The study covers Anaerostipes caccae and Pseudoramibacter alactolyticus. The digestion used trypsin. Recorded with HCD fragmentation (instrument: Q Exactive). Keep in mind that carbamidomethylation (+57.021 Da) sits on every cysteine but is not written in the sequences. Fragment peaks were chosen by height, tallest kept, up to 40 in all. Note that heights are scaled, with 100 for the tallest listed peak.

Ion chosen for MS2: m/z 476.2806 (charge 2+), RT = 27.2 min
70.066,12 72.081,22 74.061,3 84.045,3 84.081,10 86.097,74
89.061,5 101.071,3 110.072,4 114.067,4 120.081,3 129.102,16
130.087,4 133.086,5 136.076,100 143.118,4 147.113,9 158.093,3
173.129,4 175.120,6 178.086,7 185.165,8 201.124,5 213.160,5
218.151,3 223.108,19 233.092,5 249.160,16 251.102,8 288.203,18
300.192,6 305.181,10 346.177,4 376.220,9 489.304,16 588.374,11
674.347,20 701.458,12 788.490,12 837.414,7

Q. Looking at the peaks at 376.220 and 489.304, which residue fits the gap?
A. It works out to 113.084, which fits leucine or isoleucine (L/I) (residue mass 113.084).

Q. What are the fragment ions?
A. 72.081 is Imm-V | 84.081 is Imm-K-17 | 86.097 is Imm-L/I | 129.102 is y1-18 | 130.087 is y1-17 | 136.076 is Imm-Y | 147.113 is y1 | 185.165 is int(LV-28) | 201.124 is y2-17 | 213.160 is int(LV) | 218.151 is y2 | 223.108 is a2 | 233.092 is b2-18 | 251.102 is b2 | 300.192 is int(SLV) | 305.181 is y3 | 346.177 is b3-18 | 376.220 is y4 | 489.304 is y5 | 588.374 is y6 | 701.458 is y7 | 788.490 is y8

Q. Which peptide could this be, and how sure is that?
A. YSLVIASAK
Estimated probability: 99%
Lower-ranked matches: none

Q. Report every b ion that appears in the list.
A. b2.